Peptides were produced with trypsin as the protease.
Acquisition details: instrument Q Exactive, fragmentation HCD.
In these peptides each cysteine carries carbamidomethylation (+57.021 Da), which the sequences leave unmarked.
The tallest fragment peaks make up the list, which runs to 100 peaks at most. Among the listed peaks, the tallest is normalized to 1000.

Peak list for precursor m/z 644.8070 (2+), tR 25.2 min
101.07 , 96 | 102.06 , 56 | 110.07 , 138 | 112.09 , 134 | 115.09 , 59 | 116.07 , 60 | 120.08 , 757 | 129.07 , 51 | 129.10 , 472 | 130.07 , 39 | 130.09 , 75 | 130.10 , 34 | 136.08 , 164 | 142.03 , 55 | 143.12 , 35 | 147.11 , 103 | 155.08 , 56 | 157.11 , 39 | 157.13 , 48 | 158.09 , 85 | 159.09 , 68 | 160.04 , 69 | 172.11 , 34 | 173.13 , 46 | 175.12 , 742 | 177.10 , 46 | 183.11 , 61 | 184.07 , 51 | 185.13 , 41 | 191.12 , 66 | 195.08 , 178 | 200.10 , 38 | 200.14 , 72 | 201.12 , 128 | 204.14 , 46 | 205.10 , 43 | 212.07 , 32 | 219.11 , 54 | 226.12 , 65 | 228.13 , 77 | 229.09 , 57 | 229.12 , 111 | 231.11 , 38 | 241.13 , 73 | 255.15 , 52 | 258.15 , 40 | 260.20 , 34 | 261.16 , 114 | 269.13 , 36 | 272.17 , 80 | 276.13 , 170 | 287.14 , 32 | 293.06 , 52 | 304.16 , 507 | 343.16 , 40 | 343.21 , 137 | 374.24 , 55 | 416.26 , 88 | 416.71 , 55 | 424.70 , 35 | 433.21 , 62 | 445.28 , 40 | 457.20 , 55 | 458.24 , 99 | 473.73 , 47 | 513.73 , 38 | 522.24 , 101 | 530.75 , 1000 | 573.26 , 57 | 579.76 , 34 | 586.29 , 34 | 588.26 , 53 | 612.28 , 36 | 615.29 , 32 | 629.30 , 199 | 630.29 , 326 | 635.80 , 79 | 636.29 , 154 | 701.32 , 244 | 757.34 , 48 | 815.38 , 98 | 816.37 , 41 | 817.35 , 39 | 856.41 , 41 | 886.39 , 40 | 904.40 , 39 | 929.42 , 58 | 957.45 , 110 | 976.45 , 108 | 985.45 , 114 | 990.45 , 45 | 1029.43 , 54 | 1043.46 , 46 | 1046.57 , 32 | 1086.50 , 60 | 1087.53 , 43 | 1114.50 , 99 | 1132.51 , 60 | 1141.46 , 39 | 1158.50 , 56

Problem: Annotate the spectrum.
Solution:
y1 175.12
y2 304.16
y3 433.21
y6 2+ 416.71
y7 2+ 473.73
y8 2+ 530.75
y9 2+ 588.26
b2 229.12
b3 343.16
b4 457.20
b7 856.41
b8 985.45
b9 1114.50
y1-H2O 157.11
y1-NH3 158.09
y2-NH3 287.14
y5-NH3 629.30
y6-NH3 815.38
y7-NH3 929.42
y8-NH3 1043.46
y8-NH3 2+ 522.24
y9-NH3 1158.50
y9-NH3 2+ 579.76
a2 201.12
a8 957.45
a9 1086.50
prec-H2O 2+ 635.80
prec-NH3 2+ 636.29
immonium E 102.06
immonium R-NH3 112.09
immonium W 159.09

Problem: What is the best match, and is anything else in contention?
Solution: LDNNWGREER
Chance of being right: 0.99

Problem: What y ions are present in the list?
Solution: y1, y2, y3, y6, y7, y8 and y9.